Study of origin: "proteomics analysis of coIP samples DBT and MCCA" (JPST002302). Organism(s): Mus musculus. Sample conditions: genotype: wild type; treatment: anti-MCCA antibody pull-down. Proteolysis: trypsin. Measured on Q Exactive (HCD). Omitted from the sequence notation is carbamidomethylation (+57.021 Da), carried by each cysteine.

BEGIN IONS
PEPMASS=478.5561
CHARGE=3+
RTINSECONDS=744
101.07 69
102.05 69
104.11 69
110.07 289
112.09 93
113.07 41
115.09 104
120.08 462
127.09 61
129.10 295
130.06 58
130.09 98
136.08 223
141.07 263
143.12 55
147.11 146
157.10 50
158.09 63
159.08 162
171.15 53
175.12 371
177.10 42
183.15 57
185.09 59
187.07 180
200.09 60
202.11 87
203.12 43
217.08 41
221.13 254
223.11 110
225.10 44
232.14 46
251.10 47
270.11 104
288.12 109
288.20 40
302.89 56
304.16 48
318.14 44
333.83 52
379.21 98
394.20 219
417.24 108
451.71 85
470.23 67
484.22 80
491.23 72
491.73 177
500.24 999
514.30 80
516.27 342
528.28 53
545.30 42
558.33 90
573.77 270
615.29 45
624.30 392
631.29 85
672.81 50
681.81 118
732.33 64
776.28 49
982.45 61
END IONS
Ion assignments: 110.07 H immonium, 112.09 R-NH3 immonium, 120.08 F immonium, 158.09 y1-NH3, 159.08 a2, 175.12 y1, 187.07 b2, 217.08 internal-DT, 232.14 y2, 270.11 b3-H2O, 288.12 b3, 379.21 y3, 394.20 y6++, 451.71 y7++, 484.22 internal-PDRD, 491.23 y8-H2O++, 491.73 y8-NH3++, 500.24 y8++, 516.27 y4, 573.77 y9++, 615.29 y10-H2O++, 624.30 y10++, 631.29 y5, 672.81 y11-H2O++, 681.81 y11++, 982.45 y8-NH3
Candidate peptides: {"ADTFPDRDHFGR": "confident, 99%"}
Modified residues: none; Elemental formula: C62H88N20O20; Calculated mass: 1432.6484 Da; Error: -1.3 ppm; Backbone bonds with an ion: 11 of 11; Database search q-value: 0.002; Protein match: Methylcrotonoyl-CoA carboxylase beta chain, mitochondrial (Mccc2, Q3ULD5); Order not fixed by the main ion series: none